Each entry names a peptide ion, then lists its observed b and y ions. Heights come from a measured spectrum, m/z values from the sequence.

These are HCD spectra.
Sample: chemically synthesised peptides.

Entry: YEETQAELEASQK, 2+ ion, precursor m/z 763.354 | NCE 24
#1 147.113  8 y1
#2 275.171  7 y2
#3 293.113  100 b2
#4 362.203  27 y3
#5 422.156  43 b3
#6 433.241  32 y4
#7 502.256  2 y9 2+
#8 523.203  20 b4
#9 552.780  3 y10 2+
#10 562.283  29 y5
#11 617.302  8 y11 2+
#12 651.262  16 b5
#13 675.367  33 y6
#14 681.823  4 y12 2+
#15 722.299  12 b6
#16 804.410  40 y7
#17 851.342  6 b7
#18 875.447  66 y8
#19 964.426  5 b8
#20 1003.505  30 y9
#21 1093.468  4 b9
#22 1104.553  35 y10
#23 1164.505  3 b10
#24 1233.596  37 y11
#25 1362.638  4 y12

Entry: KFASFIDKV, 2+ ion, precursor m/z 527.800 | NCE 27
#1 118.086  14 y1
#2 246.181  56 y2
#3 276.171  25 b2
#4 347.208  17 b3
#5 361.208  36 y3
#6 434.240  8 b4
#7 469.261  11 b8 2+
#8 474.292  14 y4
#9 581.308  25 b5
#10 621.361  11 y5
#11 694.392  56 b6
#12 708.393  25 y6
#13 779.430  86 y7
#14 809.419  97 b7
#15 926.498  100 y8
#16 937.514  19 b8

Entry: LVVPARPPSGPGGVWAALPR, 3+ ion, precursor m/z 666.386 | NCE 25
#1 213.160  39 b2
#2 312.228  8 b3
#3 357.208  2 y6 2+
#4 456.293  3 y4
#5 527.330  4 y5
#6 681.370  2 y14 2+
#7 713.409  5 y6
#8 794.939  3 y16 2+
#9 843.465  100 y17 2+
#10 893.000  26 y18 2+
#11 942.534  1 y19 2+

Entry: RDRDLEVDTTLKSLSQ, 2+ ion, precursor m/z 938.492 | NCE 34
#1 147.076  37 y1
#2 234.108  27 y2
#3 272.135  71 b2
#4 428.236  21 b3
#5 434.225  9 y4
#6 500.246  66 b8 2+
#7 543.263  30 b4
#8 562.320  41 y5
#9 601.294  29 b10 2+
#10 657.836  29 b11 2+
#11 675.404  15 y6
#12 721.884  100 b12 2+
#13 765.400  27 b13 2+
#14 821.942  33 b14 2+
#15 865.458  52 b15 2+
#16 877.499  48 y8
#17 884.458  10 b7
#18 999.485  61 b8
#19 1314.665  11 b11
#20 1333.721  16 y12
#21 1604.849  21 y14